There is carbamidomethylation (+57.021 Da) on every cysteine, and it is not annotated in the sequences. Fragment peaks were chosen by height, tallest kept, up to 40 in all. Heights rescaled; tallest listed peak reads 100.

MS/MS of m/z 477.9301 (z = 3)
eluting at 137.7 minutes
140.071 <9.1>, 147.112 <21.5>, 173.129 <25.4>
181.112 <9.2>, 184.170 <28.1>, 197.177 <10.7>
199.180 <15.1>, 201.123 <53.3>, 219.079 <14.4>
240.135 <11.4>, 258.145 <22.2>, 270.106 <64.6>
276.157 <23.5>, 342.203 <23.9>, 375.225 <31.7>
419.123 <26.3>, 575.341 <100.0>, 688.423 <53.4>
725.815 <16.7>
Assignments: {"y1 +K": 147.112, "y2 +E": 276.157, "y3 +V": 375.225, "y5 +SL": 575.341, "y6 +L": 688.423, "b3 +ILD": 342.203, "y2-18": 258.145, "a2": 199.180, "int LS-28": 173.129, "int LS": 201.123, "int DMGD": 419.123}
Peptide matches: {"ILDMGDVLSLVEK": "99%"}
Mods: none | Monoisotopic mass: 1430.7691 Da | Precursor mass error: -0.4 ppm | Backbone bonds with an ion: 6 of 12 | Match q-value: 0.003 | Protein: Signal recognition particle protein (srp54, Q6ML93) | Protein positions: 300-312 | Organism: Bdellovibrio bacteriovorus | Precursor neutral mass: 1430.768 Da | Stretches of unproven order: I1-D3, M4-V7, S9-L10

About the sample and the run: Experimental condition: organism: Bdellovibrio bacteriovorus; material: cells; extract: whole cell extract; method: Q Exactive, HCD, 120 min gradient. Protease: trypsin. Fragmentation: HCD.